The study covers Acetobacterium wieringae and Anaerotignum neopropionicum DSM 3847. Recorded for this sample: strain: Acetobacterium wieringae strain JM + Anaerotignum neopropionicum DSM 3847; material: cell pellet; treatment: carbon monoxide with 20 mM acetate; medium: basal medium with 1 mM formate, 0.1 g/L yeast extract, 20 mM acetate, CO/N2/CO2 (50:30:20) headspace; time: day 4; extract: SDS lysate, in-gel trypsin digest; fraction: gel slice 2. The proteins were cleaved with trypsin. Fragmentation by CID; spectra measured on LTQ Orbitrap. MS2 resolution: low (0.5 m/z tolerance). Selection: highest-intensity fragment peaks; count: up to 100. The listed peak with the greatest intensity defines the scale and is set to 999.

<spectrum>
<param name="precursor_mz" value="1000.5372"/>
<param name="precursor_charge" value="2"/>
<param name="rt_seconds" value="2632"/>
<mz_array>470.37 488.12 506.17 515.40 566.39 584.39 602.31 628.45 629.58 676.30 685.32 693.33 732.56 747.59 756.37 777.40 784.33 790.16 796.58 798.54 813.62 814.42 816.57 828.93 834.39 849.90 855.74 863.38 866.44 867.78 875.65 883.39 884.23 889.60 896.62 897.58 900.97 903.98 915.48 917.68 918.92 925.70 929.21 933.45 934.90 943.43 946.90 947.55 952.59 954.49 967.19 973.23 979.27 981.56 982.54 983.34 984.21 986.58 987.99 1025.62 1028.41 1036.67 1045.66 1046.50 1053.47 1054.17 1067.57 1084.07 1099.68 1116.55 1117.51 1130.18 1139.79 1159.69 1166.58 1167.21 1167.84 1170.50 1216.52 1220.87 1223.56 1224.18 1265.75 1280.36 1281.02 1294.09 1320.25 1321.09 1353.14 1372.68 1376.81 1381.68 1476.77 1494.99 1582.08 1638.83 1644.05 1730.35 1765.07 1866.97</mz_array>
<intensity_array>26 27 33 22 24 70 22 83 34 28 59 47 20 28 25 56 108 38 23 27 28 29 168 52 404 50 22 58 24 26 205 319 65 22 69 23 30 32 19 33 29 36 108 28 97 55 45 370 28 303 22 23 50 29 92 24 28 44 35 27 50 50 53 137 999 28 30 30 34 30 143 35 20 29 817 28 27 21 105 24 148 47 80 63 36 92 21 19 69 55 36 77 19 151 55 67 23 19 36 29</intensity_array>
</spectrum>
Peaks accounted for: 506.17 -> y5, 777.40 -> y8, 834.39 -> y9, 947.55 -> y10, 1046.50 -> y11, 1117.51 -> y12, 1216.52 -> y13, 1372.68 -> y15, 685.32 -> b6, 784.33 -> b7, 883.39 -> b8, 954.49 -> b9, 1053.47 -> b10, 1166.58 -> b11, 1223.56 -> b12, 1381.68 -> b14, 1638.83 -> b17, 488.12 -> y5-H2O, 1028.41 -> y11-H2O, 866.44 -> b8-NH3, 1476.77 -> b15-H2O, 756.37 -> a7, 934.90 -> b19++ or y19-H2O++, 884.23 -> b8 isotope
Possible peptides:
#1 LRDQDGVVAVIGGTLSGETL (99%)
Mods: none
Calculated mass: 1999.0586 Da
Mass error: +0.6 ppm
Explained intensity: 58%
Neutral mass: 1999.060 Da
Termini: one end was not made by the enzyme
Order taken from the database: L1-D5, G13-T14, S16-G17, E18-L20